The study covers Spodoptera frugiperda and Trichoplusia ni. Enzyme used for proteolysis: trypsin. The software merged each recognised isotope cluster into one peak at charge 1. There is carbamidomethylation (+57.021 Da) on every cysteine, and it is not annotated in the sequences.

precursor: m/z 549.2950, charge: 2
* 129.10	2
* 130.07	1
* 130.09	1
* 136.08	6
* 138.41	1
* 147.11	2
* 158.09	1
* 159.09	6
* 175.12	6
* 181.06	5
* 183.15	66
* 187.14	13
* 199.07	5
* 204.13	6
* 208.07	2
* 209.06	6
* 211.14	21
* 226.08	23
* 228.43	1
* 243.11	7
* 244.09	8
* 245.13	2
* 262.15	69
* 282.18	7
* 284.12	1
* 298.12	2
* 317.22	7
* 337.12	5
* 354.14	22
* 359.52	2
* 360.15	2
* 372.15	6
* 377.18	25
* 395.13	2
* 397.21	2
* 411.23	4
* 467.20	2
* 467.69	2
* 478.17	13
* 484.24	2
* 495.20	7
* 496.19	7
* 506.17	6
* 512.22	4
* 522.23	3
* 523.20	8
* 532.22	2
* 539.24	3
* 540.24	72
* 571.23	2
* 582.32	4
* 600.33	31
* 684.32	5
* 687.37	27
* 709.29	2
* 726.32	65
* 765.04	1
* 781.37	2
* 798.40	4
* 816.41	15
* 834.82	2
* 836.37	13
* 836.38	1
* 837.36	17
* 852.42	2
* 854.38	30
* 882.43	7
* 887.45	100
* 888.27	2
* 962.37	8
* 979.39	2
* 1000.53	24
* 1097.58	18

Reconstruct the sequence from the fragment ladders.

In neutral form, the 2+ precursor at m/z 549.2950 has a mass of 1096.575 Da.

y ladder, read from the C-terminal end, beginning with water plus a proton (19.018):
y1 147.11: +128.09 = K
y2 204.13: +57.02 = G
y3 317.22: +113.09 = L/I
y ion 600.33: +283.11 = a stretch that the mass alone does not identify
y ion 687.37: +87.04 = S
y ion 816.41: +129.04 = E
y ion 887.45: +71.04 = A
y ion 1000.53: +113.08 = L/I
MH+ exceeds the last y ion by 97.05, corresponding to P

b series | from N-terminus | start H+ (1.007):
b2 211.14: +210.13 = possibly L/I + P
b3 282.18: +71.04 = A
b4 411.23: +129.05 = E
b ion 781.37: +370.14 = a stretch that the mass alone does not identify
From the last b ion to the whole peptide (MH+ - H2O): 298.20 = a stretch that the mass alone does not identify

The steps fix PLAES{283.11}LGK, where a mass stands for residues that they leave open. Each L may be isoleucine.

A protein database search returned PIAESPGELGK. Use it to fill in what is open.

283.11 = PGE (calculated 283.117)
Total: 1096.576 Da calculated, 1096.575 Da from the precursor.

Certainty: 0.99
Annotated peaks: 129.10 is y1-H2O; 130.09 is y1-NH3; 147.11 is y1; 183.15 is a2; 204.13 is y2; 211.14 is b2; 282.18 is b3; 284.12 is int(PGE); 317.22 is y3; 397.21 is int(PGEL); 411.23 is b4; 582.32 is y6-H2O; 600.33 is y6; 687.37 is y7; 781.37 is b8; 798.40 is y8-H2O; 816.41 is y8; 887.45 is y9; 1000.53 is y10; 1097.58 is precursor